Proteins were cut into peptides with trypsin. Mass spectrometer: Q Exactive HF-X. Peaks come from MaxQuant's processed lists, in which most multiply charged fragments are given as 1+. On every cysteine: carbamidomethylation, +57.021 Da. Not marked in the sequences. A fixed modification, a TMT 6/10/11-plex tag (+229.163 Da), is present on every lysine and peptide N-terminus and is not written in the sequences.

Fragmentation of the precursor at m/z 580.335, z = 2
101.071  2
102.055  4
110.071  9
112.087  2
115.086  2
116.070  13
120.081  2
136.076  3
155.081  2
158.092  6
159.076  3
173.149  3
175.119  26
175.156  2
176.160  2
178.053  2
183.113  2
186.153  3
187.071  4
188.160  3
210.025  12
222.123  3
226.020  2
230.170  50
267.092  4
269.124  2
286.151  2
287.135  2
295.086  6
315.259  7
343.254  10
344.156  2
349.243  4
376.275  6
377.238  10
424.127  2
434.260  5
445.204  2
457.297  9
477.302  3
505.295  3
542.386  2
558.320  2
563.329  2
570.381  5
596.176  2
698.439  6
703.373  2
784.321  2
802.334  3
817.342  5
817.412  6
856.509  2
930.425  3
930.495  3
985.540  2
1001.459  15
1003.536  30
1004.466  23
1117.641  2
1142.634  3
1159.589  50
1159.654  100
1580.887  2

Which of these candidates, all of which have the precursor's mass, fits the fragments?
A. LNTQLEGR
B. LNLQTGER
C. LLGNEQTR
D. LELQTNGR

The answer is LNLQTGER, option B. b and y ions that find a matching peak: 6 for A, 8 for B, 4 for C and 4 for D.

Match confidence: secure, 99%
Peak annotations:
immonium Q: 101.071
immonium E: 102.055
immonium R-NH3: 112.087
y1-NH3: 158.092
y1: 175.119
cleaved tag: 230.170
y2-H2O: 286.151
y2-NH3: 287.135
a1: 315.259
b1: 343.254
y3-NH3: 344.156
y4-NH3: 445.204
b2: 457.297
a3: 542.386
b3: 570.381
b4: 698.439
y6: 703.373
y7: 817.412
b6: 856.509
prec: 1159.654